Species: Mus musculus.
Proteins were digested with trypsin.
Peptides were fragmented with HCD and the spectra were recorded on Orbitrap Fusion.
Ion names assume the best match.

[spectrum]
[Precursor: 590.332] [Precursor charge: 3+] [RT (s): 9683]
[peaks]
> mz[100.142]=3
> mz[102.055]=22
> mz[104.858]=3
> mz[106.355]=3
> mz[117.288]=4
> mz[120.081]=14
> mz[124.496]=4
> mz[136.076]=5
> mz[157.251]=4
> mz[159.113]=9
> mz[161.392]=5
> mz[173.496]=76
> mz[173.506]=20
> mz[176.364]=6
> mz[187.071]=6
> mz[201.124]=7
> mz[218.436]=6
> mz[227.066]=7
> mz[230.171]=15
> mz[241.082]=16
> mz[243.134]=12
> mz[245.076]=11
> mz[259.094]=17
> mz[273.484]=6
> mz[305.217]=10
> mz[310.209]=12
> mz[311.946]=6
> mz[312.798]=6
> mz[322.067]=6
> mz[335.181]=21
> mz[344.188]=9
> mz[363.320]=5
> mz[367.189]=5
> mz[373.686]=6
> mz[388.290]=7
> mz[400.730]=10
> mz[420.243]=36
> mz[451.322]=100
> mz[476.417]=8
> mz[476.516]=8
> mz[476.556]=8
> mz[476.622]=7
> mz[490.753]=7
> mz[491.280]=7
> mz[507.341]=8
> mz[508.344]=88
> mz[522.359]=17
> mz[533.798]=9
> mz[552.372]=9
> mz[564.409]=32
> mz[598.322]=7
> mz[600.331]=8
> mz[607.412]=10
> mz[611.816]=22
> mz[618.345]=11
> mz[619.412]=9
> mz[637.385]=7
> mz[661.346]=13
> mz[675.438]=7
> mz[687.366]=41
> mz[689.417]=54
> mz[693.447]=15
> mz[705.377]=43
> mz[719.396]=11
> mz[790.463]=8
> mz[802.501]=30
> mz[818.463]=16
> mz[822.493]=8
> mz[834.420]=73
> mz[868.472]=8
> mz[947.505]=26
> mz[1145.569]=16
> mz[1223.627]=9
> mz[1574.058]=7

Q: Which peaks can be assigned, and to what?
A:
y1 451.322
y2 564.409
y3 693.447
y4 822.493
b1 420.243
b3 618.345
b4 705.377
b5 818.463
b6 947.505
y3-H2O 675.438
b3-H2O 600.331
b4-H2O 687.366
a5 790.463
imm(E) 102.055
cleaved tag 305.217

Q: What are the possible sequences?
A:
1. [+304.2071]-DPTSLEEEIK[+304.2071] (0.99)

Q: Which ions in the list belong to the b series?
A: b1, b3, b4, b5 and b6.